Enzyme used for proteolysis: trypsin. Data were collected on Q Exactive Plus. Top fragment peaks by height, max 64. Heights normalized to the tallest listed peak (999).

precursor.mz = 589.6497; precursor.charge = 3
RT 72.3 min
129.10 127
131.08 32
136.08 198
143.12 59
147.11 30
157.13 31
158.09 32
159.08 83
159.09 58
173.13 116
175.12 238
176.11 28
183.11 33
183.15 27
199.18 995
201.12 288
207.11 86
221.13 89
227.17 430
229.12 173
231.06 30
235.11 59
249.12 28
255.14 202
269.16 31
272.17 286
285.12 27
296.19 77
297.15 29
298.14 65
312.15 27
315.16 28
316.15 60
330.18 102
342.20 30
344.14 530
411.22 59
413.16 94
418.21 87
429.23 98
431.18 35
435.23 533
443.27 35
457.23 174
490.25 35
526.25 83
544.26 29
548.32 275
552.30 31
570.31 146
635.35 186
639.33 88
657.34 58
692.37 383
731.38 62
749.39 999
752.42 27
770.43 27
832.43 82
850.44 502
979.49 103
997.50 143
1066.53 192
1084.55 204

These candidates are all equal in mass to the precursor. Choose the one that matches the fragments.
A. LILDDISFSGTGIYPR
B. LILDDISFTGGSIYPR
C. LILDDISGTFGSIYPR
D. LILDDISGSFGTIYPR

Option B, LILDDISFTGGSIYPR.

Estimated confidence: high
Assigned peaks:
y7 749.39
a2 199.18
y3 435.23
internal LDD 344.14
y8 850.44
b2 227.17
y6 692.37
internal IS 201.12
y2 272.17
y4 548.32
y1 175.12
y10 1084.55
y2-NH3 255.14
imm Y 136.08
y10-H2O 1066.53
y5 635.35
internal ILDD 457.23
internal LD 229.12
b5 570.31
y9 997.50
internal IS-CO 173.13
y9-H2O 979.49
internal FT-CO 221.13
y3-NH3 418.21
internal SF-CO 207.11
internal TG 159.08
y8-H2O 832.43
internal DIS-H2O 298.14
y7-H2O 731.38
internal DIS 316.15
internal SF 235.11
internal DDIS 431.18
y9-H2O++ 490.25
internal IS-H2O 183.11
y1-NH3 158.09
internal TG-CO 131.08
b5-H2O 552.30
internal DD 231.06
internal ILD 342.20
internal FT 249.12
internal GGSI 315.16
b7 770.43
b7-H2O 752.42